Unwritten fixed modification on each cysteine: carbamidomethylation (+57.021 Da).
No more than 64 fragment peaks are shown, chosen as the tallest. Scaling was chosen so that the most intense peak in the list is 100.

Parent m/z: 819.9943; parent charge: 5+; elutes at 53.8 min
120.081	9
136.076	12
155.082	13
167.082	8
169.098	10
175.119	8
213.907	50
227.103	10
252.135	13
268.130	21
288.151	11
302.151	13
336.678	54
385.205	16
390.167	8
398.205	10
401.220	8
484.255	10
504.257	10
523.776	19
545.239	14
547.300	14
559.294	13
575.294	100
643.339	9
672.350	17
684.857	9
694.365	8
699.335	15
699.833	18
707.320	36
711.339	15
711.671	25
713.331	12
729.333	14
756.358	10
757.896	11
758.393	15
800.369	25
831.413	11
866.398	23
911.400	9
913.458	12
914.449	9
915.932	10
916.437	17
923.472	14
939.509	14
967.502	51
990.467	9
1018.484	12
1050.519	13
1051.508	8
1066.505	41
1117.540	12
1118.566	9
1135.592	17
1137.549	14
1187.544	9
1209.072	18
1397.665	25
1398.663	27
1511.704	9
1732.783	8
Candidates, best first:
* RPSYAPPPTPAPATQM(+15.99)PSTPGFVGYNPYSHLAYNNYR (prob. 99%)
Modified residues: oxidation on M16 | Formula: C187H267N49O54S | Matched intensity: 77% | Cleavages seen: 18 of 36 | Source protein: SWI/SNF-related matrix-associated actin-dependent regulator of chromatin subfamily E member 1 (SMARCE1, Q969G3) | Organism: Homo sapiens | Observed mass: 4094.935 Da | Order taken from the database: R1-Y4, P8-T9, P10-A11, P12-M16, P17-T19, P20-F22, G24-Y25, P27-Y28, Y33-Y36
Ions assigned: 120.081 imm. F, 136.076 imm. Y, 155.082 int PG, 169.098 int AP, 175.119 y1, 288.151 b5^2+, 302.151 int PGF, 336.678 b6^2+, 385.205 b7^2+, 398.205 int PATQ, 401.220 int PGFV, 484.255 b9^2+, 504.257 b4, 523.776 b10-H2O^2+, 545.239 int PATQM(+15.99), 547.300 a5, 559.294 b11-H2O^2+, 575.294 b5, 643.339 b13-H2O^2+, 672.350 b6, 699.335 y11^2+, 699.833 y11^2+ isotope, 711.339 y18^3+, 711.671 y18^3+ isotope, 729.333 y5, 756.358 y12^2+, 757.896 b15-H2O^2+, 758.393 b15-H2O^2+ isotope, 800.369 y6, 831.413 b16-H2O^2+, 866.398 y14^2+, 913.458 y7, 915.932 y15^2+, 916.437 y15^2+ isotope, 939.509 a9, 967.502 b9, 1050.519 y8, 1051.508 b21-NH3^2+, 1066.505 y18^2+, 1118.566 b11-NH3, 1135.592 b11, 1137.549 y9, 1209.072 y21^2+, 1397.665 y11, 1398.663 y11 isotope, 1511.704 y12

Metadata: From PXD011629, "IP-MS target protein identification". Conditions of this sample: material: SDS-PAGE gel band of immunoprecipitate; treatment: immunoprecipitation with monoclonal antibody; extract: antibody pull-down, in-gel digest. Enzyme: trypsin. These are HCD spectra.